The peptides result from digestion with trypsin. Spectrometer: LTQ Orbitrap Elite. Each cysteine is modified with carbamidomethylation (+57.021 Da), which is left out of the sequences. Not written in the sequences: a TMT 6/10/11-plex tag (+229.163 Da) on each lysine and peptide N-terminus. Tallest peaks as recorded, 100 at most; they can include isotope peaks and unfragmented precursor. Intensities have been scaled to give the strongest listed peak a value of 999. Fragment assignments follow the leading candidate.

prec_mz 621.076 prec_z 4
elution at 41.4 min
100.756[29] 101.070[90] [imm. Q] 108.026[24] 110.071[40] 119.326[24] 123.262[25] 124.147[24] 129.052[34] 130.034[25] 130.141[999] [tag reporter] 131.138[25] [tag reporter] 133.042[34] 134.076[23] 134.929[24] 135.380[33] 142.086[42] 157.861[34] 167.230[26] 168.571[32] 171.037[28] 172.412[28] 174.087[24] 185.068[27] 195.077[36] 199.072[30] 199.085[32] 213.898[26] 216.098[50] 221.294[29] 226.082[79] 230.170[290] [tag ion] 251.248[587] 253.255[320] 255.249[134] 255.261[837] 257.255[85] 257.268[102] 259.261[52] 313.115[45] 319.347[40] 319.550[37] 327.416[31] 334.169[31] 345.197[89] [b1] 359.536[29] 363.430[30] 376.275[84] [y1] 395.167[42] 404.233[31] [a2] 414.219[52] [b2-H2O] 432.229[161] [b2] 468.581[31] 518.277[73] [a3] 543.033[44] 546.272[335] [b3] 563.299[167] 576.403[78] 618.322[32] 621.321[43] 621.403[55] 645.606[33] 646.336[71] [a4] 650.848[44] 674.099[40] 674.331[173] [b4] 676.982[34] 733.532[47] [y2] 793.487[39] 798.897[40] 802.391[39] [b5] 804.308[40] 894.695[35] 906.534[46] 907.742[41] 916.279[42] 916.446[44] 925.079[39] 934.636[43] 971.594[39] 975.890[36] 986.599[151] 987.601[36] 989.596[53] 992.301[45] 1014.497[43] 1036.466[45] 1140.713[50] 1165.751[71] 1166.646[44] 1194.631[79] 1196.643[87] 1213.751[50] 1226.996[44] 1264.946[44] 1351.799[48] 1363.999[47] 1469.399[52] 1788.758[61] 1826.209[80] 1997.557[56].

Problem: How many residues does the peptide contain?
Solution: Peptide length = 16 residues.

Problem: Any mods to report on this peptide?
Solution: Negative.

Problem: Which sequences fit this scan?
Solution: DSNQQNSQSAESQDKK - 0.99

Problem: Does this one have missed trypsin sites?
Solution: Missed after K15; count 1.